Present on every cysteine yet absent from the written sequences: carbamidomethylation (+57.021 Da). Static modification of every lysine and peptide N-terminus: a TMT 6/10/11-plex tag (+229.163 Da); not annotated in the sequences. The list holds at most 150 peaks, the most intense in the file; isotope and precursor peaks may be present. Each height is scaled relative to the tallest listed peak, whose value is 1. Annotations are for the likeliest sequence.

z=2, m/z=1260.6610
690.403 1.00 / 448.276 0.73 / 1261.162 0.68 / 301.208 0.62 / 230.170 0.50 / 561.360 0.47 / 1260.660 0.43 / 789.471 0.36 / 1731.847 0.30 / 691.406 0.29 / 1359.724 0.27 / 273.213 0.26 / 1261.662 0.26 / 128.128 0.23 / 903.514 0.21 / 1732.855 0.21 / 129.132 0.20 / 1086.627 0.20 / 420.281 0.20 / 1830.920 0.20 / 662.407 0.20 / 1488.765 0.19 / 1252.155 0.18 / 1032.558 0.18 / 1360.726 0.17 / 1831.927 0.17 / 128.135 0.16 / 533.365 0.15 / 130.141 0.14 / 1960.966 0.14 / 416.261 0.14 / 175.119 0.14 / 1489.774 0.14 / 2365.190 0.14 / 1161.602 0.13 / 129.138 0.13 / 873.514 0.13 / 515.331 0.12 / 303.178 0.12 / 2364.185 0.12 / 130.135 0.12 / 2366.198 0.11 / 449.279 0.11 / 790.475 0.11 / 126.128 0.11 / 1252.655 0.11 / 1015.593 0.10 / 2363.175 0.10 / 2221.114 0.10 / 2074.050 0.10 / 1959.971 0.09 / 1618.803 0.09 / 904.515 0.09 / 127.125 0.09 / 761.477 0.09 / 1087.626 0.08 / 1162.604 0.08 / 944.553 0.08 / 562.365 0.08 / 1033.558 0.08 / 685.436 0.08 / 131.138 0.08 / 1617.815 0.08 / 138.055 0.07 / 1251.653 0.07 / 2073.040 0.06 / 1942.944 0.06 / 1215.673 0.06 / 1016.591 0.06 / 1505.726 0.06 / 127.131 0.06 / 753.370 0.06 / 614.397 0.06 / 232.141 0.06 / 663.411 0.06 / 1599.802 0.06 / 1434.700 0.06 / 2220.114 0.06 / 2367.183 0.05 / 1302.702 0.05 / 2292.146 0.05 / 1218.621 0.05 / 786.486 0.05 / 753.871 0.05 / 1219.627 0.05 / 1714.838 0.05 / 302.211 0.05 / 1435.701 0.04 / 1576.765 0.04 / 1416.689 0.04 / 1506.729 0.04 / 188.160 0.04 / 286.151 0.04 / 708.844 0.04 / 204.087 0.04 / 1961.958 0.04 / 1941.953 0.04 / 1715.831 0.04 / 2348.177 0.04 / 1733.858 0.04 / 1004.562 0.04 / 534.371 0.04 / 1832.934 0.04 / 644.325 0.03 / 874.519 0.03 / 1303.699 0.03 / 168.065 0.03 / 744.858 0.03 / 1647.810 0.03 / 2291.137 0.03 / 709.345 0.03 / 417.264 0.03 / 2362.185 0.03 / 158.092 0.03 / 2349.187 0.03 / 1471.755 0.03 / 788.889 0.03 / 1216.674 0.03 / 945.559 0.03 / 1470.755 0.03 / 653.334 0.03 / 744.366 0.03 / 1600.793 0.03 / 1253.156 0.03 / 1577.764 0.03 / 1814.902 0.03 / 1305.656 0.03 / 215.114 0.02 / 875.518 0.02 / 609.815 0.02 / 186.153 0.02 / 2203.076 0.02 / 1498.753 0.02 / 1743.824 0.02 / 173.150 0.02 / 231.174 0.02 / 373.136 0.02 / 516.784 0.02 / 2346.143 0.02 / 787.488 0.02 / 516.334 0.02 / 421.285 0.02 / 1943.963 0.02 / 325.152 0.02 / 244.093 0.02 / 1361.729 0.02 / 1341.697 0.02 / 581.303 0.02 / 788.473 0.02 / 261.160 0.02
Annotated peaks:
y_1: 175.12
y_2: 232.14
y_3: 303.18
y_4: 416.26
y_5: 515.33
y_6: 614.40
y_7: 685.44
y_8: 786.49
y_9: 873.51
y_10: 944.55
y_11: 1015.59
y_12: 1086.63
y_13: 1215.67
y_14: 1302.70
y_15: 1359.72
y_16: 1488.77
y_17: 1617.82
y_18: 1731.85
y_19: 1830.92
y_20: 1959.97
y_21: 2073.04
y_22: 2220.11
b_1: 301.21
b_2: 448.28
b_3: 561.36
b_4: 690.40
b_5: 789.47
b_6: 903.51
b_7: 1032.56
b_8: 1161.60
b_9: 1218.62
b_10: 1305.66
b_11: 1434.70
b_12: 1505.73
b_13: 1576.77
b_14: 1647.81
y_1-NH3: 158.09
y_2-NH3: 215.11
y_3-NH3: 286.15
y_16-H2O: 1470.76
y_17-H2O: 1599.80
y_18-NH3: 1714.84
y_20-H2O: 1941.95
y_20-NH3: 1942.94
y_22-NH3: 2203.08
b_11-H2O: 1416.69
a_1: 273.21
a_2: 420.28
a_3: 533.37
a_4: 662.41
a_5: 761.48
a_6: 875.52
a_7: 1004.56
p-H2O²⁺: 1251.65
p-NH3²⁺: 1252.16
p²⁺: 1260.66
int NE: 244.09
int FL: 261.16
int NEE: 373.14
cleaved tag: 230.17
tag reporter: 126.13
tag reporter: 127.13
tag reporter: 127.13
tag reporter: 128.13
tag reporter: 128.14
tag reporter: 129.13
tag reporter: 129.14
tag reporter: 130.14
tag reporter: 130.14
tag reporter: 131.14
cleaved tag 13C: 231.17
b_1 13C: 302.21
y_4 13C: 417.26
a_2 13C: 421.29
b_2 13C: 449.28
y_5 13C: 516.33
a_3 13C: 534.37
b_3 13C: 562.37
a_4 13C: 663.41
b_4 13C: 691.41
y_8 13C: 787.49
b_5 13C: 790.48
y_9 13C: 874.52
b_6 13C: 904.52
y_10 13C: 945.56
y_11 13C: 1016.59
b_7 13C: 1033.56
y_12 13C: 1087.63
b_8 13C: 1162.60
y_13 13C: 1216.67
b_9 13C: 1219.63
p-NH3²⁺ 13C: 1252.66
p-NH3²⁺ 13C2: 1253.16
p²⁺ 13C: 1261.16
p²⁺ 13C2: 1261.66
y_14 13C: 1303.70
y_15 13C: 1360.73
y_15 13C2: 1361.73
b_11 13C: 1435.70
y_16-H2O 13C: 1471.76
y_16 13C: 1489.77
b_12 13C: 1506.73
b_13 13C: 1577.76
y_17-H2O 13C: 1600.79
y_18-NH3 13C: 1715.83
y_18 13C: 1732.86
y_18 13C2: 1733.86
y_19 13C: 1831.93
y_19 13C2: 1832.93
y_20-NH3 13C: 1943.96
y_20 13C: 1960.97
y_20 13C2: 1961.96
y_21 13C: 2074.05
y_22 13C: 2221.11
Potential peptides:
- AFLEVNEEGSEAAASTAVVIAGR - near certain, 99%
Mods: only the fixed ones
Theoretical neutral mass: 2519.3070 Da
Mass error: +0.2 ppm
Cleavages seen: 22 of 22
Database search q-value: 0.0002
Protein: Antithrombin-III (SERPINC1, P01008)
Protein positions: 403-425
Precursor neutral mass: 2519.307 Da
Order not fixed by the main ion series: none

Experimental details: The analysed material came from Homo sapiens. The peptides come from proteins digested with trypsin. Instrument = Q Exactive; fragmentation = HCD.